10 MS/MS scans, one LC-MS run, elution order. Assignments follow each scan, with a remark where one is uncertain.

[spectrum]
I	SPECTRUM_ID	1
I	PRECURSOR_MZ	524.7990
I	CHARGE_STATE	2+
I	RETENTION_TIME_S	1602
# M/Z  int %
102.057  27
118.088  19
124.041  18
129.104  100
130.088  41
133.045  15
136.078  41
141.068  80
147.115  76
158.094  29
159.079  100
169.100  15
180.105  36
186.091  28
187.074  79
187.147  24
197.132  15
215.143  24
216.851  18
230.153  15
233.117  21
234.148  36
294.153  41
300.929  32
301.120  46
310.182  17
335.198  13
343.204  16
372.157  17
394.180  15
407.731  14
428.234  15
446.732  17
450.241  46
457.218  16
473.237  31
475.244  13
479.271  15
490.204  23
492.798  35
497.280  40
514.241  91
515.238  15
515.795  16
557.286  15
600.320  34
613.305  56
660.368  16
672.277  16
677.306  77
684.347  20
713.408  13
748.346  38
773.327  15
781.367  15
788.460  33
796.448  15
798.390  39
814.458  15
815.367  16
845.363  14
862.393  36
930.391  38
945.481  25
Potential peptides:
#1 RSINEITSK picked at isotope +1: 70%
#2 something else: 30%
Fragment assignments:
* 102.057 = Imm-E
* 129.104 = y1-H2O+
* 130.088 = y1-NH3+
* 147.115 = y1+
* 234.148 = y2+
* 335.198 = y3+
* 407.731 = b7++
* 600.320 = b5+
* 713.408 = b6+
* 796.448 = b7-H2O+
* 814.458 = b7+

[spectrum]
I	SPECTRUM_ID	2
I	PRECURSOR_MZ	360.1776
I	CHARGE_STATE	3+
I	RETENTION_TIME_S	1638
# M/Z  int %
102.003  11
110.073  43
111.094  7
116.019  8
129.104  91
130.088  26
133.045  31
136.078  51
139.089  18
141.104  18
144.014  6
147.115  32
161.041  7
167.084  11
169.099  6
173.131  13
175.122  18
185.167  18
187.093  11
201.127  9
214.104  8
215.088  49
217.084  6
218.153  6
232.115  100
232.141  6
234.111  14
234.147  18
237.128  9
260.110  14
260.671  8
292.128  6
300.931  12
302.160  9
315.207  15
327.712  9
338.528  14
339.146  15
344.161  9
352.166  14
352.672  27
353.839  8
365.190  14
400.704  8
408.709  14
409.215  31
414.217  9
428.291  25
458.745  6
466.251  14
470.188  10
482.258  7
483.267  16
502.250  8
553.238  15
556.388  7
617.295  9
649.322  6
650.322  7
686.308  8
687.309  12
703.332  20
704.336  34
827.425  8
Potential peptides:
#1 C[Carbamidomethyl]VLSNHMSK picked at isotope +3: 90%
PTMs: carbamidomethylation on C1 | Elemental formula: C43H74N14O14S2 | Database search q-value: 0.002
Fragment assignments:
* 110.073 = Imm-H
* 129.104 = y1-H2O+
* 130.088 = y1-NH3+
* 133.045 = a1+
* 147.115 = y1+
* 232.115 = a2+
* 234.147 = y2+
* 260.110 = b2+
* 339.146 = int(SNH)
* 352.166 = y6++
* 365.190 = y3+
* 408.709 = y7++
* 409.215 = y7++ M+1
* 470.188 = int(SNHM)
* 502.250 = y4+
* 686.308 = y6-NH3+
* 687.309 = y6-NH3+ M+1
* 703.332 = y6+
* 704.336 = y6+ M+1

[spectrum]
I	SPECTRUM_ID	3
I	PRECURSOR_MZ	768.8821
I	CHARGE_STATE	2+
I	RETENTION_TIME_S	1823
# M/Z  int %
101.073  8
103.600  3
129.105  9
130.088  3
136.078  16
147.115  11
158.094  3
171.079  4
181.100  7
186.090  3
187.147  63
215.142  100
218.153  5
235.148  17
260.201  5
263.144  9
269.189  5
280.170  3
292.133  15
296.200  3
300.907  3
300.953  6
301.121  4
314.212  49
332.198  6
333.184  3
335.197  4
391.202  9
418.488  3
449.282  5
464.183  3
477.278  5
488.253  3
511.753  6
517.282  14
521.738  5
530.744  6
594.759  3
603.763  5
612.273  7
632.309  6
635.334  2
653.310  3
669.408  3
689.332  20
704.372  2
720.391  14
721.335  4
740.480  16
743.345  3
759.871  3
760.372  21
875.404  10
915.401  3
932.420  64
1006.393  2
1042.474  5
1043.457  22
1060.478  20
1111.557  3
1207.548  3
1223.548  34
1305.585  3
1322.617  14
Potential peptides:
#1 TIVYQGDAGN[Deamidated]GQNAK: 99%
PTMs: deamidation on N10 | Elemental formula: C64H101N19O25 | Precursor error: +18.2 ppm | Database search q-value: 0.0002
Fragment assignments:
* 101.073 = Imm-Q
* 129.105 = y1-H2O+
* 130.088 = y1-NH3+
* 136.078 = Imm-Y
* 147.115 = y1+
* 158.094 = int(QG-CO)
* 186.090 = int(QG)
* 187.147 = a2+
* 215.142 = b2+
* 218.153 = y2+
* 235.148 = int(VY-CO)
* 263.144 = int(VY)
* 292.133 = int(YQ)
* 296.200 = b3-H2O+
* 301.121 = int(QGD)
* 314.212 = b3+
* 332.198 = y3+
* 391.202 = int(VYQ)
* 449.282 = a4+
* 464.183 = int(YQGD)
* 477.278 = b4+
* 517.282 = y5+
* 521.738 = y11-H2O++
* 530.744 = y11++
* 603.763 = y12-NH3++
* 612.273 = y12++
* 632.309 = y6+
* 689.332 = y7+
* 743.345 = y8-NH3+
* 759.871 = prec-H2O++
* 760.372 = y8+
* 875.404 = y9+
* 915.401 = y10-NH3+
* 932.420 = y10+
* 1042.474 = y11-H2O+
* 1043.457 = y11-NH3+
* 1060.478 = y11+
* 1223.548 = y12+
* 1305.585 = y13-NH3+
* 1322.617 = y13+

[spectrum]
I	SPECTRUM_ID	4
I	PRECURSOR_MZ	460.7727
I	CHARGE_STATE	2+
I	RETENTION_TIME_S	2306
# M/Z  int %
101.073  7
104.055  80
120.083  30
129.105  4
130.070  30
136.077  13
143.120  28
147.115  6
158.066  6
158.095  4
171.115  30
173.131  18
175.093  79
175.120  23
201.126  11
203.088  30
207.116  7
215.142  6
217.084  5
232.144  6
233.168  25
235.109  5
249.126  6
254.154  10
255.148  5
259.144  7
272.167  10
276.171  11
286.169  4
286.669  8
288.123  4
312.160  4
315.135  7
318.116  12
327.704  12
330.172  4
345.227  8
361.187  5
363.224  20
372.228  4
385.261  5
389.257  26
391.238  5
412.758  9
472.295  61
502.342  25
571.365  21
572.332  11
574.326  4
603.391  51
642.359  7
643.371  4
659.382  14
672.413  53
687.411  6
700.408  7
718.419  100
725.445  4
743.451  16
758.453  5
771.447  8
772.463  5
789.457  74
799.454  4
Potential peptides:
#1 FIQDAVVK picked at isotope +1: 35%
#2 something else: 65%
Fragment assignments:
* 120.083 = Imm-F
* 147.115 = y1+
* 233.168 = a2+
* 659.382 = y6+
* 772.463 = y7+

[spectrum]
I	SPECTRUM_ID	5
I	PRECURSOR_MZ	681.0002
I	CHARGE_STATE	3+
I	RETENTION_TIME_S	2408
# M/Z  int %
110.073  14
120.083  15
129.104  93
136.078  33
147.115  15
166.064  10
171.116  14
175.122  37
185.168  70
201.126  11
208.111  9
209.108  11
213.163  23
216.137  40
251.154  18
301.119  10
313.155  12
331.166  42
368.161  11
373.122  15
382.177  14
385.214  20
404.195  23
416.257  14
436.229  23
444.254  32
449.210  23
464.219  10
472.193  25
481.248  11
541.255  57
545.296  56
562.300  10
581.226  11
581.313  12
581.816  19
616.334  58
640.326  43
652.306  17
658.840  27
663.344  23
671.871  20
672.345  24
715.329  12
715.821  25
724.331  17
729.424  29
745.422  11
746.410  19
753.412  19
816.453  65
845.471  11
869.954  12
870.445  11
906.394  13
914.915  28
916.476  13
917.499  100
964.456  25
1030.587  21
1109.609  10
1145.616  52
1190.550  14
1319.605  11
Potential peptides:
#1 IVNGN[Ammonia-loss]IQENC[Carbamidomethyl]YIVHNDR: 35%
#2 IVN[Ammonia-loss]GNIQENC[Carbamidomethyl]YIVHNDR: 35%
#3 something else: 30%
Fragment assignments for the leading candidate:
* 110.073 = Imm-H
* 136.078 = Imm-Y
* 175.122 = y1+
* 185.168 = a2+
* 213.163 = b2+
* 368.161 = int(VNGN[Ammonia-loss])
* 382.177 = int(NGN[Ammonia-loss]I)
* 404.195 = y3+
* 464.219 = b5-NH3+
* 481.248 = b5+
* 541.255 = y4+
* 640.326 = y5+
* 715.329 = y11-H2O++
* 715.821 = y11-NH3++
* 724.331 = y11++
* 753.412 = y6+
* 914.915 = y15++
* 916.476 = y7+
* 964.456 = y16++
* 1190.550 = y9+
* 1319.605 = y10+

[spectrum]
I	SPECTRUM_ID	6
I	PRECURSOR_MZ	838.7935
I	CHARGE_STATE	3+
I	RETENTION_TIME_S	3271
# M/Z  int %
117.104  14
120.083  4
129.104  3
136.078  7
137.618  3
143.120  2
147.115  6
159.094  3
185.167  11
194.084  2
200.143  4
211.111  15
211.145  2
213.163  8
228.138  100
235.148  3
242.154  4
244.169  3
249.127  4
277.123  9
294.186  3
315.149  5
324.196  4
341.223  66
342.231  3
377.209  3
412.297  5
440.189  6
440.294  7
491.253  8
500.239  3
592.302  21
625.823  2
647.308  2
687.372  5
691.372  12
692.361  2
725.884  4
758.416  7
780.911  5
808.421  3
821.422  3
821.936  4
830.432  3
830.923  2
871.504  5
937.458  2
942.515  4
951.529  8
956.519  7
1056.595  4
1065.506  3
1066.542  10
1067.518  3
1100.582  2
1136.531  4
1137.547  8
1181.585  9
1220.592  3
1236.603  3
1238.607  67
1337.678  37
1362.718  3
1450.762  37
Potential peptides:
#1 IAIKDDAASAPLYQNAIASLENPK picked at isotope +1: 75%
#2 something else: 25%
Fragment assignments:
* 129.104 = y1-H2O+
* 136.078 = Imm-Y
* 147.115 = y1+
* 244.169 = y2+
* 687.372 = y6+
* 758.416 = y7+
* 821.936 = b16++
* 871.504 = y8+
* 956.519 = b10+

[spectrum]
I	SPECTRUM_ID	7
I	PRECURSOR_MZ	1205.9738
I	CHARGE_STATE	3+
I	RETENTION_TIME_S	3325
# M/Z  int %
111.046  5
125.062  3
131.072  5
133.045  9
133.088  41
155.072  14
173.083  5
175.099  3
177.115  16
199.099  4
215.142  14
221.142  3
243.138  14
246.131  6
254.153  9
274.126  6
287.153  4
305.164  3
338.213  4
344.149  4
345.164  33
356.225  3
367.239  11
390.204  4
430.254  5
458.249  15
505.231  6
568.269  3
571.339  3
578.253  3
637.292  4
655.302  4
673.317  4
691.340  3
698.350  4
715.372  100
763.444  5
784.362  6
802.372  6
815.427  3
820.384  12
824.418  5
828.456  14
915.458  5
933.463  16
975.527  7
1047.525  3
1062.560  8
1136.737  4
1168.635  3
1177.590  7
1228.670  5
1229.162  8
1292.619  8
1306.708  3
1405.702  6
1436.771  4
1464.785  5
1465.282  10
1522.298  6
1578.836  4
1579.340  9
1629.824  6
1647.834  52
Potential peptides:
#1 IAC[Carbamidomethyl]IIDGGTTGVGVESTVLDC[Carbamidomethyl]SGSQPVILRPGGVTK picked at isotope +2: 60%
#2 something else: 40%
Fragment assignments:
* 133.045 = Imm-C(cam)
* 345.164 = b3+
* 430.254 = a4+
* 458.249 = b4+
* 571.339 = b5+
* 828.456 = y16++
* 1136.737 = y11+
* 1228.670 = y24++
* 1229.162 = y24++ M+1
* 1306.708 = y26++
* 1464.785 = y30++
* 1465.282 = y30++ M+1
* 1522.298 = y31++
* 1578.836 = y32++
* 1579.340 = y32++ M+1

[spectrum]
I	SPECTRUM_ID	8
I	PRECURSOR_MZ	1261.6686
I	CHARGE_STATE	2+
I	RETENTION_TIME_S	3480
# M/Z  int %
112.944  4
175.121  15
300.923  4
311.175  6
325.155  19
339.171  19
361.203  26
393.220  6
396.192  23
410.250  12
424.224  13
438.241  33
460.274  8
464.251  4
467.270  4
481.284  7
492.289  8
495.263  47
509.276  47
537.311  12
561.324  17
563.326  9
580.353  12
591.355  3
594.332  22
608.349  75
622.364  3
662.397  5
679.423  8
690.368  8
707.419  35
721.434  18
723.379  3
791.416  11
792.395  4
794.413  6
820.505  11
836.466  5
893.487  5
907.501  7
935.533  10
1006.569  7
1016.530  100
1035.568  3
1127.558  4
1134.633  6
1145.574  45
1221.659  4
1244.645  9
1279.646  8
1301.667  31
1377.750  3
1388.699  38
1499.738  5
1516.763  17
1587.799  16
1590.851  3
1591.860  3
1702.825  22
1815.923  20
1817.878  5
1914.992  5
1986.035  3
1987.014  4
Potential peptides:
#1 VLD[Dehydrated]GAVAVLDAQSGVEPQTETVWR: 85%
#2 something else: 15%
PTMs: dehydration on D3 | Elemental formula: C111H176N30O37 | Precursor error: +16.4 ppm | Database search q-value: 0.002
Fragment assignments:
* 175.121 = y1+
* 325.155 = int(D[Dehydrated]GAV)
* 339.171 = int(LD[Dehydrated]GA)
* 361.203 = y2+
* 438.241 = b5+
* 460.274 = y3+
* 537.311 = b6+
* 561.324 = y4+
* 580.353 = a7+
* 608.349 = b7+
* 679.423 = a8+
* 690.368 = y5+
* 707.419 = b8+
* 791.416 = y6+
* 820.505 = b9+
* 935.533 = b10+
* 1006.569 = b11+
* 1016.530 = y8+
* 1127.558 = y9-H2O+
* 1134.633 = b12+
* 1145.574 = y9+
* 1221.659 = b13+
* 1244.645 = y10+
* 1301.667 = y11+
* 1377.750 = b15+
* 1388.699 = y12+
* 1499.738 = y13-NH3+
* 1516.763 = y13+
* 1587.799 = y14+
* 1702.825 = y15+
* 1815.923 = y16+
* 1914.992 = y17+
* 1986.035 = y18+

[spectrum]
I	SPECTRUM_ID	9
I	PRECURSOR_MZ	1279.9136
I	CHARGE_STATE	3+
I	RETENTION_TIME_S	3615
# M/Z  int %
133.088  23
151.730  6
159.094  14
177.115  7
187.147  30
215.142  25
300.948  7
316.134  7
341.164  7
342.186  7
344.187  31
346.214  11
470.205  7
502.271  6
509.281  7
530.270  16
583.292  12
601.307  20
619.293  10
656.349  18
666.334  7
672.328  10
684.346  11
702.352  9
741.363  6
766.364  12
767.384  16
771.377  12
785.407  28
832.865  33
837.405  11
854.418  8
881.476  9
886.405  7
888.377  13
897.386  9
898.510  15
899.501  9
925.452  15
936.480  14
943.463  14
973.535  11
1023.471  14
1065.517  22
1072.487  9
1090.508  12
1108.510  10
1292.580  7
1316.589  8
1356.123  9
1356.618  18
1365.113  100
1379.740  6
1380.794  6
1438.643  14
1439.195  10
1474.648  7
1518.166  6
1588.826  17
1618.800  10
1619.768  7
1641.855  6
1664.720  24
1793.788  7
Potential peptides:
#1 TLEWATTSAM[Oxidation]PPFYNFAVEPEWNDHDDFYAQK picked at isotope +1: 65%
#2 TLEWATTSAM[Oxidation]PPFYN[Deamidated]FAVEPEWNDHDDFYAQK: 30%
Fragment assignments for the leading candidate:
* 159.094 = Imm-W
* 187.147 = a2+
* 215.142 = b2+
* 316.134 = int(EW)
* 342.186 = int(PPF)
* 344.187 = b3+
* 346.214 = y3+
* 502.271 = a4+
* 509.281 = y4+
* 530.270 = b4+
* 583.292 = b5-H2O+
* 601.307 = b5+
* 619.293 = int(PPFYN)
* 656.349 = y5+
* 684.346 = b6-H2O+
* 702.352 = b6+
* 766.364 = int(PPFYNF)
* 771.377 = y6+
* 832.865 = y13++
* 886.405 = y7+
* 888.377 = y14-H2O++
* 897.386 = y14++
* 943.463 = b9-H2O+
* 1023.471 = y8+
* 1090.508 = b10-H2O+
* 1108.510 = b10+
* 1316.589 = y21++
* 1356.123 = y22-H2O++
* 1356.618 = y22-NH3++
* 1365.113 = y22++
* 1438.643 = y23++
* 1664.720 = y13+

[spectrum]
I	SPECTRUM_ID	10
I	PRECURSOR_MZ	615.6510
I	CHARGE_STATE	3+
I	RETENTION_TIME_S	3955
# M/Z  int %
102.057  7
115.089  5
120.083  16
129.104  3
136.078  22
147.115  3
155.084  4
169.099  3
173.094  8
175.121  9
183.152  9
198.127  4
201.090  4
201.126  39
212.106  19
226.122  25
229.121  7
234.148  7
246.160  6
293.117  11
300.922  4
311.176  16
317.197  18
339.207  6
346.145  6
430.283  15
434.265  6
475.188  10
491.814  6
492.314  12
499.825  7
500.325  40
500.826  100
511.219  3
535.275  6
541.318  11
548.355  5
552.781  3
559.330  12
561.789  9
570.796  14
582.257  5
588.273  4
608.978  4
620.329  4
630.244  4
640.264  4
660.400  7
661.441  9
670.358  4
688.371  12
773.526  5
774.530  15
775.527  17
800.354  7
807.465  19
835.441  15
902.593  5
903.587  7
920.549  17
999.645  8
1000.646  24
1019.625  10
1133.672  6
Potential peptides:
#1 EAYELVAPIFEEIAAR and an aluminium ion in place of three protons (+23.958 Da), position not fixed by the fragments: 90%
Fragment assignments:
* 102.057 = a1+
* 120.083 = Imm-F
* 136.078 = Imm-Y
* 173.094 = a2+
* 175.121 = y1+
* 201.090 = b2+
* 246.160 = y2+
* 317.197 = y3+
* 346.145 = b3-H2O+
* 430.283 = y4+
* 541.318 = y5-H2O+
* 559.330 = y5+
* 630.244 = b5+
* 670.358 = y6-H2O+
* 688.371 = y6+
* 800.354 = b7+
* 835.441 = y7+

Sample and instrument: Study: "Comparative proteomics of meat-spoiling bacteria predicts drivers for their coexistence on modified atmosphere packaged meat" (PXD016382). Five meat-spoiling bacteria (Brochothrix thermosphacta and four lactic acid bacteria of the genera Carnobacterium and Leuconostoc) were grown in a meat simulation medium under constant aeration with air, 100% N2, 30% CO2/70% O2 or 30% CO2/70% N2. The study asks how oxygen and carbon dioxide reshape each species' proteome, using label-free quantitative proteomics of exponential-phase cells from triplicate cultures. Protein digestion was performed with trypsin. How were the spectra acquired? On Q Exactive HF-X, using HCD.